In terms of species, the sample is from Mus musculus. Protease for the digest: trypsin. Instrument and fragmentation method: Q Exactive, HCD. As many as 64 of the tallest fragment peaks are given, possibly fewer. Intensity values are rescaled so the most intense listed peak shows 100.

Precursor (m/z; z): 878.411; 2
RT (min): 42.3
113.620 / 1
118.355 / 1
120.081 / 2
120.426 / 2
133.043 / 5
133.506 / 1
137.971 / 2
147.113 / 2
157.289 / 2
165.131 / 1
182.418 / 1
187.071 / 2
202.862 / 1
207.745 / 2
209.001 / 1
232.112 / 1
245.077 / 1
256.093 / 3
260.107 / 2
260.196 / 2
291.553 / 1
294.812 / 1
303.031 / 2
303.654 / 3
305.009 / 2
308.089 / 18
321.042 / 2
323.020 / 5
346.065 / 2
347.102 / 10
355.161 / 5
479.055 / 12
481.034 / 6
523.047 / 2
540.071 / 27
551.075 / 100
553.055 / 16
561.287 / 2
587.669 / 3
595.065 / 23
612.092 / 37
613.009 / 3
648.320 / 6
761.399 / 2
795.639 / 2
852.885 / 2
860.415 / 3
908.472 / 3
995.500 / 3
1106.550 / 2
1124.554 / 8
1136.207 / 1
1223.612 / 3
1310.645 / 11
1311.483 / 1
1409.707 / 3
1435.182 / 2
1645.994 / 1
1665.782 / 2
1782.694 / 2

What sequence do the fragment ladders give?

The precursor at m/z 878.411 with charge 2+ has a neutral mass of 1754.807 Da.

y series, read from the C-terminus, starting from water plus a proton (19.018):
y1 147.113: +128.095 = K
y2 260.196: +113.083 = L/I
y(n) 561.287: +301.091 = possibly D + W
y(n) 648.320: +87.033 = S
y(n) 761.399: +113.079 = L/I
y(n) 908.472: +147.073 = F
y(n) 995.500: +87.028 = S
y(n) 1124.554: +129.054 = E
y(n) 1223.612: +99.058 = V
y(n) 1310.645: +87.033 = S
y(n) 1409.707: +99.062 = V
The whole peptide (MH+) lies 346.11 above the last y ion, matching possibly C(+57.02) + W

From a start of one proton (1.007), the b ions read from the N-terminal end:
b(n) 187.071: +186.064 = possibly W, or A + D, or E + G
b(n) 347.102: +160.031 = C(+57.02)

Partial sequence: <186.064>C(+57.02)VSVESFLS<301.091>LK. L stands for leucine or isoleucine, which have the same mass.

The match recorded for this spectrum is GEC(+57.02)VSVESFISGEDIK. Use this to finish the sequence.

GE accounts for the 186.064 gap (calc. 186.064).
GED accounts for the 301.091 gap (calc. 301.091).
Total: 1754.803 Da calculated, 1754.807 Da from the precursor.

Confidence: 99%
Ions assigned:
120.081  Imm-F
133.043  Imm-C(cam)
147.113  y1
187.071  b2
260.196  y2
347.102  b3
561.287  y5
648.320  y6
761.399  y7
908.472  y8
995.500  y9
1124.554  y10
1223.612  y11
1310.645  y12
1409.707  y13